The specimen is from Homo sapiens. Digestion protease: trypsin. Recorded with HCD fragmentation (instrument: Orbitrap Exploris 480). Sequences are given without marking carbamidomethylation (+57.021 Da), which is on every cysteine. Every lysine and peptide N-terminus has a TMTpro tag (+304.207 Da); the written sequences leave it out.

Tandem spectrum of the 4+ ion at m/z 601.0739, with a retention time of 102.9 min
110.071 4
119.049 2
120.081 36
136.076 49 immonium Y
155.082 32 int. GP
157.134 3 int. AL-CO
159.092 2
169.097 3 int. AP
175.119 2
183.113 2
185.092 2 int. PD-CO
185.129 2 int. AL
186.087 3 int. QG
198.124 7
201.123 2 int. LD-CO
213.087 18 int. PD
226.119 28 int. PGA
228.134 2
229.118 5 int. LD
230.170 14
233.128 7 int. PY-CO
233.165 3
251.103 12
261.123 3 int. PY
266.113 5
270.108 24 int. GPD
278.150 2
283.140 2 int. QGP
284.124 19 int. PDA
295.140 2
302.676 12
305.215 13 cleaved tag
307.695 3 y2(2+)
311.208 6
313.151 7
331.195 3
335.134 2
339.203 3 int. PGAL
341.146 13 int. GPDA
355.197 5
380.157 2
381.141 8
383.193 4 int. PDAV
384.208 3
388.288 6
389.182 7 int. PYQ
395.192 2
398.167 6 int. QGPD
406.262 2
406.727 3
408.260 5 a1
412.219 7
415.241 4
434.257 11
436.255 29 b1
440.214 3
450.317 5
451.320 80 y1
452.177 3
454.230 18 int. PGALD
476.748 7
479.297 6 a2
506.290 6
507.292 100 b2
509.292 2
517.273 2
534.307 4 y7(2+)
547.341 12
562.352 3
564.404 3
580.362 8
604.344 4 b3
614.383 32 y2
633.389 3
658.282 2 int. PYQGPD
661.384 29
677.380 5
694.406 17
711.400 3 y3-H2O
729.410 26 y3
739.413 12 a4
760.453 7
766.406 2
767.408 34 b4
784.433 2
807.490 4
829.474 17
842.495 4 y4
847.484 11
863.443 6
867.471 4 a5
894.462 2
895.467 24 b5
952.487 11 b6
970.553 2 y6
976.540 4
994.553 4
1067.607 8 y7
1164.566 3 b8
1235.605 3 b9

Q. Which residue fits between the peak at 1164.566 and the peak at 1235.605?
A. The gap amounts to 71.039; the matching residue is alanine (A) at residue mass 71.037.

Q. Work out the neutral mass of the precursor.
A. By the relation M = (m/z − 1.00728) × 4, M is 2400.266 Da.

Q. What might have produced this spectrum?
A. MAPYQGPDAVPGALDYK
How sure: 0.99
Probably co-isolated: ELNVSFINEK, charge 3, m/z 601.02; its peaks: b2 547.34, y2 580.36, b3 661.38, y3 694.41, b4 760.45, y4 807.49, b5 847.48, b6 994.55